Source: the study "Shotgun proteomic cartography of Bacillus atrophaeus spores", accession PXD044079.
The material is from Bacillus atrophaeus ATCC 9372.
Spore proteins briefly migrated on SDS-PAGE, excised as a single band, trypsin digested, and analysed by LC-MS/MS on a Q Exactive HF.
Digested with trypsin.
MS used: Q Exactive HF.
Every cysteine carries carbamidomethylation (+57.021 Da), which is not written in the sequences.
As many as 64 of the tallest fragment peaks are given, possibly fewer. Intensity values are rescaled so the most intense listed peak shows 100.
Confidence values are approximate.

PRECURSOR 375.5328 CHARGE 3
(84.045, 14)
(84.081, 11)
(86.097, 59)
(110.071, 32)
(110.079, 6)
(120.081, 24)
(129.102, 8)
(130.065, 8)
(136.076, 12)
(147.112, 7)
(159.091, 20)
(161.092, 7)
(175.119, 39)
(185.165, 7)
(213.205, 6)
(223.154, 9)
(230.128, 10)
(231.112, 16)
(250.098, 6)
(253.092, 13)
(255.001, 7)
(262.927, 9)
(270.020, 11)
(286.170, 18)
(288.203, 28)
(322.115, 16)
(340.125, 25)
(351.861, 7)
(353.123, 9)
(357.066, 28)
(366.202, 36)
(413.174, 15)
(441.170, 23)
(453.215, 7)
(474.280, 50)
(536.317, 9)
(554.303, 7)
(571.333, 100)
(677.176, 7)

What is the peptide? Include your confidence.
TSDHIPWLR
How sure: 0.99

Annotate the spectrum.
175.119 (y1), 288.203 (y2), 474.280 (y3), 571.333 (y4), 286.170 (y4^2), 441.170 (b4), 554.303 (y4-NH3), 161.092 (a2), 413.174 (a4), 253.092 (int(DH)), 322.115 (int(SDH-H2O)), 340.125 (int(SDH)), 86.097 (L/I immonium), 110.071 (H immonium), 159.091 (W immonium)

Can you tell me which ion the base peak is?
The annotation at m/z 571.333 is y4, which stands for the last 4 residues (PWLR), charge 1+.

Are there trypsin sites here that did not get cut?
No missed cleavages.

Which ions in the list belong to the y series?
y1, y2, y3 and y4.

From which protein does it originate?
Spore cortex lytic enzyme (BATR1942_00375, A0ABN3Z4V8), residues 249 to 257.